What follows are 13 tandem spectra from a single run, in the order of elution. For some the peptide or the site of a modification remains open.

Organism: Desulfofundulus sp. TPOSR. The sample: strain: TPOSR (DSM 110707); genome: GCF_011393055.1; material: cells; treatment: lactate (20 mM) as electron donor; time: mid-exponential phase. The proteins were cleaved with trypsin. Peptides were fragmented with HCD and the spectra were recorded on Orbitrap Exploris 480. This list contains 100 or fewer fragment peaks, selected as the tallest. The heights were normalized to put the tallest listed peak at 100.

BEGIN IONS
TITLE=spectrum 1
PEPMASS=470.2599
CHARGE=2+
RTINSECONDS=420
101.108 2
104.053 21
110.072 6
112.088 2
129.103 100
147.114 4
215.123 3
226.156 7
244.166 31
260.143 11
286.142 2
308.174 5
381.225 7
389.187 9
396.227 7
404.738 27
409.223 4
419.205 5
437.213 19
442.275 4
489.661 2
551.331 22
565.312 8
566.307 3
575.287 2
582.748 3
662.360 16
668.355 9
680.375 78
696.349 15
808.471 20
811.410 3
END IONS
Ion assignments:
mz,ion
101.108,imm. K
104.053,imm. M
110.072,imm. H
129.103,y1-H2O
147.114,y1
226.156,y2-H2O
244.166,y2
260.143,b2
308.174,internal-GIH
381.225,y3
389.187,b3
396.227,y7-NH3^2+
404.738,y7^2+
437.213,internal-EGIH
551.331,y5
662.360,y6-H2O
668.355,a6
680.375,y6
696.349,b6
808.471,y7
ID: MKEGIHPK
Certainty: high
Precursor mass error: +4.8 ppm

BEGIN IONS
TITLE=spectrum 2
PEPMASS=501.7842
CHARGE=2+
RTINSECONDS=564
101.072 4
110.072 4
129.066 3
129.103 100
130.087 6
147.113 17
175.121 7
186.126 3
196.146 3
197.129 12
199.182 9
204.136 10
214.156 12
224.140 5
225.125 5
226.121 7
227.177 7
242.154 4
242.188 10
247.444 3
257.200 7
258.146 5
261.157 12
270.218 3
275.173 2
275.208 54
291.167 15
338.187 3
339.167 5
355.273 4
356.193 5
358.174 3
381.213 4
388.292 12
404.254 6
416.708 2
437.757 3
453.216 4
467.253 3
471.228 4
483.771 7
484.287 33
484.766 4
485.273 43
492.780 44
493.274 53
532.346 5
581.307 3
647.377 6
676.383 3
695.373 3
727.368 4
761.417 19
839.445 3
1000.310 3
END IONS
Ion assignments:
mz,ion
101.072,a1
129.103,y1-H2O
130.087,y1-NH3
147.113,y1
186.126,y2-H2O
204.136,y2
214.156,a2
224.140,b2-H2O
225.125,b2-NH3
242.154,b2
258.146,internal-ISG
291.167,y3
338.187,b3-H2O
339.167,b3-NH3
356.193,b3
358.174,internal-NDK
381.213,y7^2+
404.254,y4
437.757,y8^2+
453.216,b4-H2O
471.228,b4
492.780,prec-H2O^2+
493.274,prec-NH3^2+
532.346,y5
581.307,b5-H2O
647.377,y6
695.373,b6-NH3
761.417,y7
839.445,b8-NH3
ID: QLNDKISGK
Certainty: high
Precursor mass error: +3.3 ppm

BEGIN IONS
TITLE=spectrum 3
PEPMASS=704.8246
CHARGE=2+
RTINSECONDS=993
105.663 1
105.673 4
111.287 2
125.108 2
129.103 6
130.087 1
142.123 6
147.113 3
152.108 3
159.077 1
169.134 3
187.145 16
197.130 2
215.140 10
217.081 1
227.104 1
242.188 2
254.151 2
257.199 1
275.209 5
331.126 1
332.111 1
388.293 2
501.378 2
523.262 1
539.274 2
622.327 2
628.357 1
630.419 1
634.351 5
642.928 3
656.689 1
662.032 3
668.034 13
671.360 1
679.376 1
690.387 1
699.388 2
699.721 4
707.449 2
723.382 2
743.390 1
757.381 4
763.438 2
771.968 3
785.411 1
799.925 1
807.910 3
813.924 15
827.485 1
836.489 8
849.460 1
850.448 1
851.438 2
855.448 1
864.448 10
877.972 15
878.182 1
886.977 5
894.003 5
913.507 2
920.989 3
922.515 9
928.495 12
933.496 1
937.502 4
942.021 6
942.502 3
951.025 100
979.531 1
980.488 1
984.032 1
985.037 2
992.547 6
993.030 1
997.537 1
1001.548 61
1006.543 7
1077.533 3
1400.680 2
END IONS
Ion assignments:
mz,ion
217.081,b2
332.111,b3
523.262,y4
539.274,y9^2+
622.327,y5
723.382,y6
851.438,y7
980.488,y8
1077.533,y9
ID: TDDPEQTVNYAR
Certainty: fairly high
Precursor mass error: +5.7 ppm

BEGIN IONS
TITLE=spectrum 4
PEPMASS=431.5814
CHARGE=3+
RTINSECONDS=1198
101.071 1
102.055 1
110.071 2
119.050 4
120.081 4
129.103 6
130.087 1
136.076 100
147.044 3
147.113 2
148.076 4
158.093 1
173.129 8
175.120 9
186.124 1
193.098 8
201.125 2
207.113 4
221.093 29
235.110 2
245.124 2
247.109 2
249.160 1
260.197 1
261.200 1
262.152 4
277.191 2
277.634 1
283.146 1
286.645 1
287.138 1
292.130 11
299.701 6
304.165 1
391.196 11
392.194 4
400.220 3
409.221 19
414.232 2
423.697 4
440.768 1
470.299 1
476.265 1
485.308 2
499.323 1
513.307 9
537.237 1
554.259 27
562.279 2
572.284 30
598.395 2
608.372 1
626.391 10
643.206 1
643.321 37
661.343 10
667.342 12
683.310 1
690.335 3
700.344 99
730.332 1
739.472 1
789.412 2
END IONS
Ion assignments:
mz,ion
102.055,imm. E
129.103,a2
136.076,imm. Y
158.093,y1-NH3
175.120,y1
277.634,y4^2+
287.138,y2-NH3
304.165,y2
391.196,y3
400.220,b4
470.299,internal-KDII
485.308,a5
513.307,b5
537.237,y4-NH3
554.259,y4
598.395,a6
608.372,b6-H2O
626.391,b6
667.342,y5
739.472,b7
ID: VGKDIIIYSER
Certainty: high
Precursor mass error: +6.8 ppm
Probable co-eluting peptide: YGAYFSR, charge 2, m/z 432.21; its peaks: b2 221.093, y2 262.152, b3 292.130, y3 409.221, y4 572.284, y5 643.321, y6 700.344

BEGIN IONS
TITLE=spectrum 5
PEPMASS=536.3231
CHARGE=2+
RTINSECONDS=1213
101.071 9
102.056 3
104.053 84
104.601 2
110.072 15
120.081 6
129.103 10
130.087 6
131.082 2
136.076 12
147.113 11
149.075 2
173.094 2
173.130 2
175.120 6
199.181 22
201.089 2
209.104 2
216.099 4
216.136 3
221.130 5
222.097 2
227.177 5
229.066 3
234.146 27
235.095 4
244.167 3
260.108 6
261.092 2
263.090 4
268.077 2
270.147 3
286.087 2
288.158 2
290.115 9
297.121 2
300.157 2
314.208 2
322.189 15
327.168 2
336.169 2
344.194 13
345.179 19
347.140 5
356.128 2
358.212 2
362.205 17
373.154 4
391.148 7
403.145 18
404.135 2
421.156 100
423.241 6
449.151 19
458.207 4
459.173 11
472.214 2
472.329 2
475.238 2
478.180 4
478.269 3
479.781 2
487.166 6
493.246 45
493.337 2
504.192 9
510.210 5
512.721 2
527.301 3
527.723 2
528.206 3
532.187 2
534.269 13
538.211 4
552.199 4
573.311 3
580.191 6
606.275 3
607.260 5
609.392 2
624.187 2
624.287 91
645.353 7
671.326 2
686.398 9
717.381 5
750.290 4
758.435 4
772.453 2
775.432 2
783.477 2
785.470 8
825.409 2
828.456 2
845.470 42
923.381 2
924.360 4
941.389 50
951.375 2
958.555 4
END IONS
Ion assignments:
mz,ion
104.053,imm. M
129.103,y1-H2O
130.087,y1-NH3
147.113,y1
199.181,a2
227.177,b2
314.208,b3
358.212,y4
423.241,y8^2+
479.781,y9^2+
645.353,y6
758.435,y7
845.470,y8
958.555,y9
ID: LISIMRPGGK
Certainty: high
Precursor mass error: +4.3 ppm
Probable co-eluting peptide: SSIVLNNVAR, charge 2, m/z 536.81; its peaks: y1 175.120, b3 288.158, y5 573.311, y6 686.398, y7 785.470

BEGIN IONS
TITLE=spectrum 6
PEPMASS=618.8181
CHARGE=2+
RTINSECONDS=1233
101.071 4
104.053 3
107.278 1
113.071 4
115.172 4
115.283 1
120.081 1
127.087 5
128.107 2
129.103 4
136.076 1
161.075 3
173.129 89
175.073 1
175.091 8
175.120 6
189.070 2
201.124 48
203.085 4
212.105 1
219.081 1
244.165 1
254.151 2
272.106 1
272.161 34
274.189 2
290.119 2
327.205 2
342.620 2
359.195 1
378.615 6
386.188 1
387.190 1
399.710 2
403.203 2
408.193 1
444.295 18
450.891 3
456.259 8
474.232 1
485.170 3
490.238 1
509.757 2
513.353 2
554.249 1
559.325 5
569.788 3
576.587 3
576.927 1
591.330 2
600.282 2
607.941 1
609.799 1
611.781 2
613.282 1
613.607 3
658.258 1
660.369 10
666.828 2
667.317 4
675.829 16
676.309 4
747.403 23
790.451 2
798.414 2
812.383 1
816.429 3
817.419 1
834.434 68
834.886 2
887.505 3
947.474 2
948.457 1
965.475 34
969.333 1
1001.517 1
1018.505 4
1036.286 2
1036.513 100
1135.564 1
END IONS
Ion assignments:
mz,ion
104.053,imm. M
173.129,a2
175.073,internal-SS
175.091,internal-AM-CO
175.120,y1
201.124,b2
203.085,internal-AM
219.081,internal-MS
244.165,a3
254.151,b3-H2O
272.106,internal-AMS-H2O
272.161,b3
274.189,y2
290.119,internal-AMS
387.190,internal-TDGL
403.203,b4
444.295,y4
474.232,y9-H2O^2+
490.238,b5
509.757,y10-H2O^2+
559.325,y5
660.369,y6
747.403,y7
816.429,y8-H2O
834.434,y8
947.474,y9-H2O
948.457,y9-NH3
965.475,y9
1018.505,y10-H2O
1036.513,y10
ID: TVAMSSTDGLVR
Certainty: high
Precursor mass error: +3.0 ppm

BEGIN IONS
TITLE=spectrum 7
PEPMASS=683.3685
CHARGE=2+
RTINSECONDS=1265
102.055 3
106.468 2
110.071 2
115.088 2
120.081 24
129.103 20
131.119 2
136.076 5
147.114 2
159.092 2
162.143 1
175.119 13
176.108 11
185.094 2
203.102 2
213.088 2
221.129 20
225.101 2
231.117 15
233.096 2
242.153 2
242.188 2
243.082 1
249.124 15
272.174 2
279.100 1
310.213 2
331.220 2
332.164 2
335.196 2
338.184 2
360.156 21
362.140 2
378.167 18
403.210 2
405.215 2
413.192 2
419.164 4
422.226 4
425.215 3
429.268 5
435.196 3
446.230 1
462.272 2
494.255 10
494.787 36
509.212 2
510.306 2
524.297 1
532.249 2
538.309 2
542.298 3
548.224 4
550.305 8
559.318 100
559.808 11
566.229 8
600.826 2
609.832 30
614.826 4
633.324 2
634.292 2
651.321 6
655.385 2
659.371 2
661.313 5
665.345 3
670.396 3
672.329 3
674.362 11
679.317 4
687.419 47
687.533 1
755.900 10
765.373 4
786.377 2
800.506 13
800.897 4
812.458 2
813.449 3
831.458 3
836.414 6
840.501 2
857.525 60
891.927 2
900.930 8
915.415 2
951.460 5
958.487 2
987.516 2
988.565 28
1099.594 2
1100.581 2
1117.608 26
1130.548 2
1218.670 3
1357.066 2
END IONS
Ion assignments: none made
ID: no confident match

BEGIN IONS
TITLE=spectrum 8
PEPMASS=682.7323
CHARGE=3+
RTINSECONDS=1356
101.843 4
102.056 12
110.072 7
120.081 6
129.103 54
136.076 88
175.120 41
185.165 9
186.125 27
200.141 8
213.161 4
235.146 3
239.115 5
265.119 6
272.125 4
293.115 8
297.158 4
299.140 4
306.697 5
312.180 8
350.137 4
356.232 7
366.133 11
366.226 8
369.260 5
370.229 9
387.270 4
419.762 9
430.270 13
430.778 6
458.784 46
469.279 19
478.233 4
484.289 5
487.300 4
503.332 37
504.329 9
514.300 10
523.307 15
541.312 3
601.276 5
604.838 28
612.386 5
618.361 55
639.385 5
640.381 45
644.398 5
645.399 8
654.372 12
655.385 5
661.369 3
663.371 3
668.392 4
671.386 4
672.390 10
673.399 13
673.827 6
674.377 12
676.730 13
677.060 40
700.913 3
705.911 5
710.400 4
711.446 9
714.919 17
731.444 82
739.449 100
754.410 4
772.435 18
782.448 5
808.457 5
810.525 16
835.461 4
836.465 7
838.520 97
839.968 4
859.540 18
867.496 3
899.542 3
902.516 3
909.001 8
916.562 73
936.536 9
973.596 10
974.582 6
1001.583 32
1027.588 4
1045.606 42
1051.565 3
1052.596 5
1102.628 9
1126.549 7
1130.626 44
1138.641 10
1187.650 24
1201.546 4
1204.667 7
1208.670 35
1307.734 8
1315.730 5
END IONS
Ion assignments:
mz,ion
102.056,imm. E
136.076,imm. Y
175.120,y1
185.165,a2
186.125,internal-GK
200.141,y3-NH3^2+
213.161,b2
265.119,internal-YE-CO
272.125,internal-DGV
293.115,internal-YE
312.180,b6-NH3^2+
350.137,internal-YEG
366.226,y6^2+
369.260,b3
370.229,b7^2+
419.762,b8^2+
430.270,y7^2+
458.784,y8^2+
478.233,internal-YEGK
484.289,b4
503.332,y4
514.300,y9-H2O^2+
523.307,y9^2+
541.312,b5
604.838,y10^2+
612.386,a6
618.361,y5
640.381,b6
654.372,y11^2+
676.730,prec-H2O^3+
677.060,prec-NH3^3+
705.911,b13-H2O^2+
714.919,b13^2+
731.444,y6
739.449,b7
772.435,b14^2+
810.525,a8
838.520,b8
859.540,y7
899.542,y8-NH3
909.001,y16-NH3^2+
916.562,y8
936.536,b17^2+
1001.583,b9
1027.588,y9-H2O
1045.606,y9
1102.628,a10
1130.626,b10
1187.650,b11
1208.670,y10
1307.734,y11
ID: VIRDGVVVYEGKLDSLKR
Certainty: high
Precursor mass error: +5.7 ppm

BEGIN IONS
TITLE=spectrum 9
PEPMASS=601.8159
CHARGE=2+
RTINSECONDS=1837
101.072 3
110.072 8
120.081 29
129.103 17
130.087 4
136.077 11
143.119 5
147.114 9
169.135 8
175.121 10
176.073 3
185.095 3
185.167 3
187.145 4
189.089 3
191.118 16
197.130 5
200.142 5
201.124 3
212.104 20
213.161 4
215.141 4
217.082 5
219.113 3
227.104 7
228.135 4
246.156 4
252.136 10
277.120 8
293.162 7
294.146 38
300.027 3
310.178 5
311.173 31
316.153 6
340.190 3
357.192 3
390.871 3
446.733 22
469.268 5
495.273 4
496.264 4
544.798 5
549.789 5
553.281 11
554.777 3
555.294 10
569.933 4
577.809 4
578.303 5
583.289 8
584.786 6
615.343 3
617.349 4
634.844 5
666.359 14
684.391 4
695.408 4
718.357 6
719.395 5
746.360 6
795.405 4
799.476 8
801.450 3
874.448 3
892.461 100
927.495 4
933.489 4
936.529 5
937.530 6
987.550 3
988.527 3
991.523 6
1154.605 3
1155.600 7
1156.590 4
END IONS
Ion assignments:
mz,ion
129.103,y1-H2O
130.087,y1-NH3
136.077,imm. Y
147.114,y1
169.135,internal-PV-CO
197.130,internal-PV
212.104,b2
227.104,internal-PE
293.162,b3-H2O
294.146,b3-NH3
310.178,y2
311.173,b3
340.190,internal-PEI
357.192,internal-IGW
446.733,y7^2+
496.264,y3
544.798,y9^2+
553.281,y4
583.289,internal-PEIGW
666.359,y5
795.405,y6
874.448,y7-H2O
892.461,y7
991.523,y8
ID: NPVPEIGWYK
Certainty: high
Precursor mass error: +3.4 ppm

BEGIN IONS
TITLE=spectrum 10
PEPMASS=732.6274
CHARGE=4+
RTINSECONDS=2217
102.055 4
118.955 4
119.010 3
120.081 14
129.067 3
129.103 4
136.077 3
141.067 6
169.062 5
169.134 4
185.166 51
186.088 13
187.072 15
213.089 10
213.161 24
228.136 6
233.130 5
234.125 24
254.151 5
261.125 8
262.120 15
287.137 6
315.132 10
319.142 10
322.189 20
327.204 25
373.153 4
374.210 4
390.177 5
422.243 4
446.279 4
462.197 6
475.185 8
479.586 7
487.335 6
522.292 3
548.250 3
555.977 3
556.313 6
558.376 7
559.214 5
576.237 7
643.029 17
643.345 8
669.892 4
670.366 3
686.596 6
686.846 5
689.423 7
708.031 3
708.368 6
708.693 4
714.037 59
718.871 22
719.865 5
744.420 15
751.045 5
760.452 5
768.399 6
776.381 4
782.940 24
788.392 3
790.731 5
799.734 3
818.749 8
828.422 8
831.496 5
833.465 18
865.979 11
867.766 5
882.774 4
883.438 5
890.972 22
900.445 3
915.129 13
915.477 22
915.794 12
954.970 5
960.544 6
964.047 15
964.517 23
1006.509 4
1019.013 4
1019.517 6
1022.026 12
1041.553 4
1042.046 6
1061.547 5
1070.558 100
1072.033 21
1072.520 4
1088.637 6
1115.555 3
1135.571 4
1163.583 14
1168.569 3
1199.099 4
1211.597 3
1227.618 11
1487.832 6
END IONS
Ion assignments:
mz,ion
102.055,imm. E
120.081,imm. F
129.067,internal-GA
129.103,y1-H2O
169.062,internal-GE-H2O
185.166,a2
186.088,internal-GAG
187.072,internal-GE
213.089,internal-PD
213.161,b2
228.136,internal-IN
234.125,internal-NF-CO
254.151,y7^3+
262.120,internal-NF
315.132,internal-GAGE
319.142,internal-NFG
327.204,b3
390.177,internal-NFGA
475.185,internal-PDFD
487.335,y4
522.292,y14^3+
555.977,y15^3+
556.313,y15^3+ isotope
558.376,y5
576.237,internal-PDFDT
643.345,y17^3+
669.892,y12^2+
689.423,y6
714.037,y19^3+
760.452,y7
782.940,y14^2+
788.392,b8
799.734,y22^3+
818.749,y23^3+
831.496,y8
833.465,y15^2+
867.766,y24^3+
890.972,y16^2+
960.544,y9
964.517,y17^2+
1022.026,y18^2+
1061.547,y19-H2O^2+
1070.558,y19^2+
1088.637,y10
1163.583,y21^2+
1199.099,y22^2+
1227.618,y23^2+
ID: VINFGAGEPDFDTPEHIKEAAMAAIRK
Certainty: high
Precursor mass error: +5.4 ppm

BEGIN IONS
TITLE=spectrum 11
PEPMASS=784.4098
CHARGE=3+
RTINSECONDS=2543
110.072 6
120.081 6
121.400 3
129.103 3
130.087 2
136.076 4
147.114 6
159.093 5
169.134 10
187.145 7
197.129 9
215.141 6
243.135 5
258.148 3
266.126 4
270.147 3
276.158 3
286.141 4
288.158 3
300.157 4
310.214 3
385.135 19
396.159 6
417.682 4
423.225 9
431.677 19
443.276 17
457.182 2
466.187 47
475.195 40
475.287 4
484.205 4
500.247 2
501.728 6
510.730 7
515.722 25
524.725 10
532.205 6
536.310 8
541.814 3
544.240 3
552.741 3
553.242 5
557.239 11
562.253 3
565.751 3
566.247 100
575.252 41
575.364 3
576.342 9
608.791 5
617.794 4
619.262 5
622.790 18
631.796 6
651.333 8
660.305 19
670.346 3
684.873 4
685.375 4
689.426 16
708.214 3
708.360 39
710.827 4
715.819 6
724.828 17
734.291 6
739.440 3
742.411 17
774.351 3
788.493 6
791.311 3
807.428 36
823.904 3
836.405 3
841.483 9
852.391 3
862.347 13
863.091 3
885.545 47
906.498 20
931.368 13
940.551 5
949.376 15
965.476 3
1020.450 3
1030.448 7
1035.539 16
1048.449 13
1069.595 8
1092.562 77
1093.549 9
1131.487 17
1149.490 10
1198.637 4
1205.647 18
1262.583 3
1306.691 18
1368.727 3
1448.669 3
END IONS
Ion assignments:
mz,ion
120.081,imm. F
129.103,y1-H2O
130.087,y1-NH3
136.076,imm. Y
147.114,y1
215.141,a2
243.135,b2
443.276,y9^2+
475.287,y5
541.814,y11-NH3^2+
576.342,y6
684.873,y14^2+
685.375,y14^2+ isotope
689.426,y7
788.493,y8
836.405,b7
885.545,y9
965.476,b8-H2O
1368.727,y14
1448.669,b13-H2O
ID: ELLSTYEFPGDDVPVITGSALK
Certainty: fairly high
Precursor mass error: +5.6 ppm

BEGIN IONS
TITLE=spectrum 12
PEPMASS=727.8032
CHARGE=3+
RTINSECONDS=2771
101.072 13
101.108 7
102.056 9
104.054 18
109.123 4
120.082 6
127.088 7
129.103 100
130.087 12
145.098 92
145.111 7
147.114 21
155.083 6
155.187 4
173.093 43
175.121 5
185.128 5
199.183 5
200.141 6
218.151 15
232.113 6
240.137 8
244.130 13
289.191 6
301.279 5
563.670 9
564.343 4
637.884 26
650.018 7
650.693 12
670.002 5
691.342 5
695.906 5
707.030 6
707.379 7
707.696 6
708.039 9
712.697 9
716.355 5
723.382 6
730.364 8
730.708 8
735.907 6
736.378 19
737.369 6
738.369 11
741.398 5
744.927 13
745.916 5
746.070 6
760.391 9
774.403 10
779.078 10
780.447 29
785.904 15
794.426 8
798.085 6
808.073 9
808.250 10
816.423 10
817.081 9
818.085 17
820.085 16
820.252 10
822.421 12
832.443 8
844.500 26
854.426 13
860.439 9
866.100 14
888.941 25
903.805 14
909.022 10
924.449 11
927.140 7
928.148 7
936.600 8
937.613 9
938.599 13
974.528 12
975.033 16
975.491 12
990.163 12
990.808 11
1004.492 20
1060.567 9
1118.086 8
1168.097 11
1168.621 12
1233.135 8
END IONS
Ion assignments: none made
ID: unidentified

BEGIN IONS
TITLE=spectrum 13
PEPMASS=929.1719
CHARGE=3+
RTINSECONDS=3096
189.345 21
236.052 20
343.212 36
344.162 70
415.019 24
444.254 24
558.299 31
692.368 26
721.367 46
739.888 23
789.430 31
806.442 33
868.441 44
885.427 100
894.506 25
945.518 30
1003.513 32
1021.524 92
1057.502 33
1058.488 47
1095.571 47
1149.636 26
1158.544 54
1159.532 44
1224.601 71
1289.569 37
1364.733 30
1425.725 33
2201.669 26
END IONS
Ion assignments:
mz,ion
343.212,y3
444.254,y4
558.299,y5
692.368,b8-H2O
721.367,y6
806.442,b9-NH3
868.441,y7
894.506,b10
1095.571,y9
1149.636,b13
1224.601,y10
ID: VINSGPAALAPGTIVTVENLFYNTPAR
Certainty: fairly high
Precursor mass error: +4.6 ppm